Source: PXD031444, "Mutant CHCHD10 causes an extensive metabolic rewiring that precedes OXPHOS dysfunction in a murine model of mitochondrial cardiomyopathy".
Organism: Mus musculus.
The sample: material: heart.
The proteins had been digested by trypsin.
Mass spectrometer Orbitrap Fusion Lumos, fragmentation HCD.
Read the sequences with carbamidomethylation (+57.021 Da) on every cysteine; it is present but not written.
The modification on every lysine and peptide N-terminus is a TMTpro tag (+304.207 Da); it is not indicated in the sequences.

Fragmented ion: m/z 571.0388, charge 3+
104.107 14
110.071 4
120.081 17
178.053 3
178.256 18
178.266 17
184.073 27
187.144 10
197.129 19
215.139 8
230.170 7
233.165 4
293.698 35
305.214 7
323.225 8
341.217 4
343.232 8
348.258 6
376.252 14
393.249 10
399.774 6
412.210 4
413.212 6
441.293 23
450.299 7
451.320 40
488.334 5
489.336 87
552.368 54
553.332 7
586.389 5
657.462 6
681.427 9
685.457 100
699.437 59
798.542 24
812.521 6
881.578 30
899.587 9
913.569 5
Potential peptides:
1. ALPVLTLFTK (confidence 0.99)
Chemical formula: C70[13C]14H141N13[15N]4O19; Share of listed intensity explained: 71%; Cleavages seen: 9 of 9; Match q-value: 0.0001; Residues whose order the peaks leave open: none
Ion assignments:
451.320  y1+
552.368  y2+
699.437  y3+
812.521  y4+
913.569  y5+
376.252  b1+
489.336  b2+
586.389  b3+
685.457  b4+
798.542  b5+
899.587  b6+
681.427  y3-H2O+
341.217  y3-H2O++
881.578  b6-H2O+
348.258  a1+
657.462  a4+
187.144  internal LT-CO
197.129  internal PV
215.139  internal LT
120.081  imm. F
305.214  cleaved tag